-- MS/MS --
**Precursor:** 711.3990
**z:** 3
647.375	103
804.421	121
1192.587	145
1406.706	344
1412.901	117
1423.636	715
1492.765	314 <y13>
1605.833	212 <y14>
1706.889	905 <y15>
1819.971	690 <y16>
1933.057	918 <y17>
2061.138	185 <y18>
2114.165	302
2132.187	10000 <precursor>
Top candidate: AKILTISTLSASHYILMNR [strong]
Mods: none | Elemental formula: C95H162N26O27S | Theoretical neutral mass: 2131.1823 Da | Precursor mass error: -3.4 ppm | Explained intensity: 88% | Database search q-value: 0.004 | Protein match: UDP-glucuronosyltransferase 3A1 (Ugt3a1, Q3UP75) | Protein positions: 23-41 | Taxon: Mus musculus | Precursor neutral mass: 2131.175 Da | Cleavage: one end was not made by the enzyme | Stretches of unproven order: S7-R19

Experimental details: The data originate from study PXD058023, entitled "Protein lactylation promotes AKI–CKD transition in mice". The sample material stems from Mus musculus. Conditions of this sample: material: kidney. Enzyme used for proteolysis: trypsin. The spectra were recorded on timsTOF Pro. Peaks come from MaxQuant's processed lists, in which most multiply charged fragments are given as 1+.